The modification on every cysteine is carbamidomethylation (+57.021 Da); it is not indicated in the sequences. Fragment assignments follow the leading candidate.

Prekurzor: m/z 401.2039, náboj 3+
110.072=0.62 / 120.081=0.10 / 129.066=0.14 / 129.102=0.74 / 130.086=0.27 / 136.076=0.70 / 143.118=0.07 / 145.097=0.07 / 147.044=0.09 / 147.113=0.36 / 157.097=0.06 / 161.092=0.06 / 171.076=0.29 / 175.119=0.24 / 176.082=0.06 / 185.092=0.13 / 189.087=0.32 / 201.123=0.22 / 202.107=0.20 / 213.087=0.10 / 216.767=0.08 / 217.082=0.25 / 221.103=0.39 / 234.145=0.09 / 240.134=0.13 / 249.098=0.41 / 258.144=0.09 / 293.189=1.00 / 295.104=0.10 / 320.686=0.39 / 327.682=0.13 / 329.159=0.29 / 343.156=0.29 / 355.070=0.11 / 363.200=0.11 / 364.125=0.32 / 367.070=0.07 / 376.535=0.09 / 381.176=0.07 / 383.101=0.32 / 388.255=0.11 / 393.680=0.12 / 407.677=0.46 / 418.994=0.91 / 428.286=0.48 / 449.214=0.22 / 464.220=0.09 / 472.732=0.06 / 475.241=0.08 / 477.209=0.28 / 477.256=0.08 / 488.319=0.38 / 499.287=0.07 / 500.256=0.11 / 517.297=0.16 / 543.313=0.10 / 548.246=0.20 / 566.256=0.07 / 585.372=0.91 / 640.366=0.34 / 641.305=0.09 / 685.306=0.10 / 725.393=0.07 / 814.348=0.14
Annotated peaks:
H immonium	110.072
y1-H2O	129.102
y1-NH3	130.086
y1	147.113
a2	221.103
b2	249.098
y2-NH3	258.144
y5^2+	327.682
b6^2+	343.156
y6^2+	363.200
b3	364.125
y3	388.255
b7^2+	407.677
a4	449.214
b8^2+	464.220
b4	477.209
y8^2+	477.256
y4-H2O	499.287
y4	517.297
b5	548.246
b6	685.306
y6	725.393
b7	814.348
Potential peptides:
1. [Gln->pyro-Glu]-QHDIAHELQK, probability 99%
Calculated monoisotopic mass: 1200.5887 Da
Precursor mass error: +0.9 ppm
Explained intensity: 38%
Bonds covered: 8 of 9
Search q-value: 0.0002
Source protein: ATP synthase F(0) complex subunit e, mitochondrial (A0A0F7SNT5)
Residues: 31-40
Order not shown by the fragments: Q1-H2

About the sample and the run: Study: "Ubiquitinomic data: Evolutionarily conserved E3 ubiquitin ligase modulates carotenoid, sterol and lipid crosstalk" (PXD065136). Taxonomy: Phaffia rhodozyma. Conditions of this sample: strain: CBS 6938; genotype: wild type; material: cells; time: 12 h culture; extract: K-ε-GG ubiquitin remnant peptide enrichment. The sample was digested using trypsin. Spectra from Q Exactive HF-X, fragmentation method HCD.